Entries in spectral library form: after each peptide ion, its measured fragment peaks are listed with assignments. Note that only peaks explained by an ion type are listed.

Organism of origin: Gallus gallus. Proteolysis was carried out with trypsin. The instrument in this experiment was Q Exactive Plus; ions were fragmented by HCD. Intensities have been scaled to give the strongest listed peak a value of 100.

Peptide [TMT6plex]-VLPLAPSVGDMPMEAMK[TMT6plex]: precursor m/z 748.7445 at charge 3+
104.053=10 immonium M
141.101=2 int(AP-28)
157.097=5 int(VG)
159.112=2 int(SV-28)
167.081=13 int(PS-18)
169.097=3 int(AP)
185.091=11 int(PS)
187.107=3 int(SV)
201.087=2 int(EA)
201.105=20 int(MP-28)
229.100=15 int(MP)
230.169=26 tag ion
238.118=2 int(APS-18)
256.128=3 int(APS)
261.089=3 int(ME)
272.124=5 int(VGD)
282.182=2 int(PLA)
301.242=5 a1
329.238=21 b1
332.125=3 int(MEA)
341.180=3 int(PSVG)
358.142=12 int(PME)
376.275=34 y1
429.178=6 int(PMEA)
442.321=41 b2
456.207=32 int(PSVGD)
468.248=9 y6(2+)
507.315=26 y2
539.372=6 b3
578.352=32 y3
587.246=4 int(PSVGDM)
624.463=8 a4
652.457=36 b4
689.381=5 y4-18
695.500=9 a5
707.395=29 y4
723.495=100 b5
838.434=16 y5
889.576=8 b7-18
907.575=7 b7
935.486=55 y6
1048.526=3 y7-18
1066.520=4 y7
1178.700=15 b10
1181.549=3 y8
1238.561=5 y9
Est. probability: 0.99

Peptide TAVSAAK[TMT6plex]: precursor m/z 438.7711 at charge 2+
143.118=4 int(AV-28)
145.097=64 a2
155.081=2 b2-18
159.076=6 int(SA)
159.113=9 int(VS-28)
169.097=7 int(VS-18)
171.112=3 int(AV)
173.092=92 b2
187.108=12 int(VS)
230.113=1 int(SAA)
230.170=17 tag ion
240.134=7 int(AVS-18)
254.150=2 b3-18
258.145=4 int(AVS)
272.160=7 b3
341.181=3 b4-18
359.190=2 b4
376.275=36 y1
447.312=59 y2
518.349=46 y3
587.368=4 y4-18
605.382=100 y4
704.450=19 y5
Est. probability: 0.98